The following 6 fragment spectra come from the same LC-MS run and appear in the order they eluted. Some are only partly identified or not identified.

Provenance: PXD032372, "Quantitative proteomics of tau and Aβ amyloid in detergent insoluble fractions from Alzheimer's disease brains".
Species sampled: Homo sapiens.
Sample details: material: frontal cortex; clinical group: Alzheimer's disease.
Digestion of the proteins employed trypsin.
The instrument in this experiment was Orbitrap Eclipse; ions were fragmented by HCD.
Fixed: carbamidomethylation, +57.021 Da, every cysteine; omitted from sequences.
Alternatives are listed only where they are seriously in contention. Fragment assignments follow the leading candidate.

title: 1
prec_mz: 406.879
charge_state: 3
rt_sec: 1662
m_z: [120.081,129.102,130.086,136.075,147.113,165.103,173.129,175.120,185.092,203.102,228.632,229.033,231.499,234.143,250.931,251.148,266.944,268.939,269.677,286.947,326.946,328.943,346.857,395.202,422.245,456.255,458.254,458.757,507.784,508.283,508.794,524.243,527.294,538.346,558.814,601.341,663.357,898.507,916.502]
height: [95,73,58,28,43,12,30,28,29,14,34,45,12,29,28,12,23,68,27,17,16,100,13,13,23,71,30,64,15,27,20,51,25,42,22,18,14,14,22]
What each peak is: 175.120 is y1, 228.632 is y4++, 395.202 is b4, 456.255 is y4, 524.243 is b5, 527.294 is y5
ID: SHGLEPAAPSPR
Match confidence: good, 85%
Alternative assignments: n/a

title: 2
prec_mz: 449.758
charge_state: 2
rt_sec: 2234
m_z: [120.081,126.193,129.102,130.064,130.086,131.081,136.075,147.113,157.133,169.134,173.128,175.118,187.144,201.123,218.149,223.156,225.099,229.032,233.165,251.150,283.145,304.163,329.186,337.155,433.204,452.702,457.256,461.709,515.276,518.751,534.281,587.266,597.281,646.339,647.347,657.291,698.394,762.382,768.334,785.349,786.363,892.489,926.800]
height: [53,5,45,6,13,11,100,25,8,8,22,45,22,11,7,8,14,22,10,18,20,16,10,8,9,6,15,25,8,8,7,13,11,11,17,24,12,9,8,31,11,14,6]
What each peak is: 173.128 is a2, 175.118 is y1, 201.123 is b2, 329.186 is b3, 457.256 is y4, 698.394 is y6
ID: SIQIPANR
Match confidence: speculative, 35%
Alternative assignments: n/a

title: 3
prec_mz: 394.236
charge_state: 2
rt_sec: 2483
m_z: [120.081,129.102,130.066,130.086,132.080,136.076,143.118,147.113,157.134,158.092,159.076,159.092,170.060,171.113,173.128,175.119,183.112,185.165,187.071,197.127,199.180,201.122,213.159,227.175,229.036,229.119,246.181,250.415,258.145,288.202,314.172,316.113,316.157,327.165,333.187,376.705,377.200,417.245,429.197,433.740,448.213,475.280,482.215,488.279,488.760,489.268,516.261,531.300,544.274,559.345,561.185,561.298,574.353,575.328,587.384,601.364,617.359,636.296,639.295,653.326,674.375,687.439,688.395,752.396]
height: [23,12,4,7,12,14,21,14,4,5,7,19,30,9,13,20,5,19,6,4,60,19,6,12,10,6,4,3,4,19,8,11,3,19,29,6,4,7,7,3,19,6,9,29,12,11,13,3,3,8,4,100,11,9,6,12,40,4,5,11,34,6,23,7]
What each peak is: 143.118 is a2, 158.092 is y1-NH3, 171.113 is b2, 175.119 is y1, 258.145 is b3, 288.202 is y2, 417.245 is y3, 617.359 is y5, 688.395 is y6
ID: VASLELR
Match confidence: good, 90%
Alternative assignments: LILDSAR (speculative, 10%)
Another sequence also explains some of the peaks.

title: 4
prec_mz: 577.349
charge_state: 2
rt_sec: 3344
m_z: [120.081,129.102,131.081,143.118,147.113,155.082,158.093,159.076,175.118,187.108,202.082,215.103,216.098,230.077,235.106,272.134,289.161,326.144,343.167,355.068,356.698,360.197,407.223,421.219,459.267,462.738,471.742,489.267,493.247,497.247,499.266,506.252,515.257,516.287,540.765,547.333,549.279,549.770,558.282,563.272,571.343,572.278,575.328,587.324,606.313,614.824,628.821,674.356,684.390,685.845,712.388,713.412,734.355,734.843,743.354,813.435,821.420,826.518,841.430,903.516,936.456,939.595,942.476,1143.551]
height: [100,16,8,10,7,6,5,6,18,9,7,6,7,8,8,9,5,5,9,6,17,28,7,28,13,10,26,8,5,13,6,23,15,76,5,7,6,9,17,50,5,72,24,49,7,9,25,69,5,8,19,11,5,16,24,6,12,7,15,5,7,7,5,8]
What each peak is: none
ID: no confident match
Several fragments fit a peptide of similar m/z: RLTGFHETSNINDFSAGVANR, charge 4, m/z 577.29; its peaks: 175.118 is y1, 289.161 is y2, 360.197 is y3, 459.267 is y4, 516.287 is y5, 575.328 is b5, 587.324 is y6, 674.356 is y7, 712.388 is b6, 841.430 is b7, 936.456 is y9, 942.476 is b8, 1143.551 is b10

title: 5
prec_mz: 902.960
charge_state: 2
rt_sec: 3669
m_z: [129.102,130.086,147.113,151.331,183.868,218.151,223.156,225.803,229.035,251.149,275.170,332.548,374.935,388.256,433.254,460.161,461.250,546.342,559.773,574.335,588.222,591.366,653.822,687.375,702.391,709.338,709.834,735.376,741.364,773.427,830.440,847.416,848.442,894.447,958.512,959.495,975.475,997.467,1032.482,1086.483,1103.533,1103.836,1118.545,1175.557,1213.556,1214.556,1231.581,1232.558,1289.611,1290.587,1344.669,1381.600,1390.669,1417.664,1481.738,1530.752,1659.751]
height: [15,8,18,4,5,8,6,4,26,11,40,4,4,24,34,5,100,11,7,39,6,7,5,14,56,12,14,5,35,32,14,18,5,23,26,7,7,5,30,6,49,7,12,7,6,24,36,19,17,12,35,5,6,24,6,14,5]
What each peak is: none
ID: unknown

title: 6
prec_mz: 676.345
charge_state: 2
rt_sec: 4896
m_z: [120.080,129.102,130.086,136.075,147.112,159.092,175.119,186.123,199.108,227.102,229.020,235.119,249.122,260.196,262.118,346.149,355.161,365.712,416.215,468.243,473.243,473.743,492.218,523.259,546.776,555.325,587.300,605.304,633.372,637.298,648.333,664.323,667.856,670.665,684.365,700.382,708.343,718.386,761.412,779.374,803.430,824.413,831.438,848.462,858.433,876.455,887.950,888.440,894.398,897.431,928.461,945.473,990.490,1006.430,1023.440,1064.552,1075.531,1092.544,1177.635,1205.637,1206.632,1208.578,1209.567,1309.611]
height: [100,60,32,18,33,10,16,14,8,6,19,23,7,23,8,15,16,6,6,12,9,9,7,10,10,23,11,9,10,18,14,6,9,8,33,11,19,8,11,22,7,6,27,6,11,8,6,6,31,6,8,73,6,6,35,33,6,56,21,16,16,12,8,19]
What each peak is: none
ID: none found